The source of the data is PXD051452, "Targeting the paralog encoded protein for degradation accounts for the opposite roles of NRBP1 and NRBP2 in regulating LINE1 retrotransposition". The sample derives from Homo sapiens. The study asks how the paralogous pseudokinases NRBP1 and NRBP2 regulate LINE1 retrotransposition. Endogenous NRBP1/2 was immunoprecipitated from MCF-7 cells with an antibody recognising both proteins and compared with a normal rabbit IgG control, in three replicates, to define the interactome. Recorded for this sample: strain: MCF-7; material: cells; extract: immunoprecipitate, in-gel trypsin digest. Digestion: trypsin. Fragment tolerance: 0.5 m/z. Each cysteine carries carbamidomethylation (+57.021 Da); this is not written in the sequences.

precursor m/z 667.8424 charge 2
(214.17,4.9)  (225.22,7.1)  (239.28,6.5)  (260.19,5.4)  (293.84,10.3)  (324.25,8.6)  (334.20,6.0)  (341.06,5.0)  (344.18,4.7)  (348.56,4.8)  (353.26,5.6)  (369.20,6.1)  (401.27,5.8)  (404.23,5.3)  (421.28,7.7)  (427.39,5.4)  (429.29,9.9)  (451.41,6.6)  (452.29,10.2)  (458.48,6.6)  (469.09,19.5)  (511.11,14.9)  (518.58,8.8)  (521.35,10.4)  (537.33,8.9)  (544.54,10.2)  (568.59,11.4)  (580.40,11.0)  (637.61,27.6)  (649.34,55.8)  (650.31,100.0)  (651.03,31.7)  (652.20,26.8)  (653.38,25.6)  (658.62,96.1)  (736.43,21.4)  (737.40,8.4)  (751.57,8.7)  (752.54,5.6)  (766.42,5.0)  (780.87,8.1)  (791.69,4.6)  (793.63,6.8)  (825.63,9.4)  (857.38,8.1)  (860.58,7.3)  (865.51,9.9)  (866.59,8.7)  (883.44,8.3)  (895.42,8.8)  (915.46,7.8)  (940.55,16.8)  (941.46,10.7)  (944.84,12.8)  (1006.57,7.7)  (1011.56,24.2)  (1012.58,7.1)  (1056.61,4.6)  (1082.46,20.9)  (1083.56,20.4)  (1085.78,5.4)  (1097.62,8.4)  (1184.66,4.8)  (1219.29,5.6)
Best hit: [Delta:H(2)C(2)]-LLAAGFDNSCIK - 85%
Monoisotopic mass: 1333.6700 Da | Bond coverage: 7 of 11 | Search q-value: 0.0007 | Protein: TAF5-like RNA polymerase II p300/CBP-associated factor-associated factor 65 kDa subunit 5L (TAF5L, O75529) | Location: 282-293 | Protein's organism: Homo sapiens
Fragment assignments:
a2 225.22
y2 260.19
b3 324.25
b5 452.29
parent-H2O++ 658.62
y6 736.43
y6 M+1 737.40
y7-H2O 865.51
y7 883.44
b9 915.46
y8 940.55
y8 M+1 941.46
y9 1011.56
y9 M+1 1012.58
y10 1082.46